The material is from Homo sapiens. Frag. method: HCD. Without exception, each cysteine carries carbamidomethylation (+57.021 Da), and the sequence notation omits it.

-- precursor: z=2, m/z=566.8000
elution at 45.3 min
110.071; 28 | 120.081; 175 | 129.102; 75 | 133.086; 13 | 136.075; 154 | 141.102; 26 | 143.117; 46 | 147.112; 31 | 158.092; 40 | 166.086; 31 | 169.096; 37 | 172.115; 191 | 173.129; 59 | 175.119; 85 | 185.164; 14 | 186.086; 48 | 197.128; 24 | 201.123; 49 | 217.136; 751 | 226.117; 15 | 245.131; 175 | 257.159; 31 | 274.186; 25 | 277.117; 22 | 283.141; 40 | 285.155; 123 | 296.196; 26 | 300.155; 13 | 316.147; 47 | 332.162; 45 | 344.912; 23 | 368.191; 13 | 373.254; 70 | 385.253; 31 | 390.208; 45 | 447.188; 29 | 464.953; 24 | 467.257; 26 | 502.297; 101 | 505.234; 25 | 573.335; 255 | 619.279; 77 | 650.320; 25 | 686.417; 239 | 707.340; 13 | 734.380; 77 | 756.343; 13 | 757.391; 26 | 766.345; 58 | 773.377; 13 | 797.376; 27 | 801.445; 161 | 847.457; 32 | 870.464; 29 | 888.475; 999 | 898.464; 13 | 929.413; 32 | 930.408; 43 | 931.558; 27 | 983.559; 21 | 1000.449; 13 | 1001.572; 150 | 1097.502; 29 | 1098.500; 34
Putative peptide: MLSDLAEVVR
Conf.: good
Calculated mass: 1131.5958 Da
Backbone bonds with an ion: 8 of 9
Precursor neutral mass: 1131.585 Da
Stretches of unproven order: M1-L2
Matched peaks:
158.092,y1-NH3+
173.129,int(LS-CO)
175.119,y1+
201.123,int(LS)
217.136,a2+
245.131,b2+
257.159,y2-NH3+
274.186,y2+
300.155,int(DLA)
316.147,int(LSD)
332.162,b3+
373.254,y3+
447.188,b4+
502.297,y4+
573.335,y5+
686.417,y6+
801.445,y7+
870.464,y8-H2O+
888.475,y8+
983.559,y9-H2O+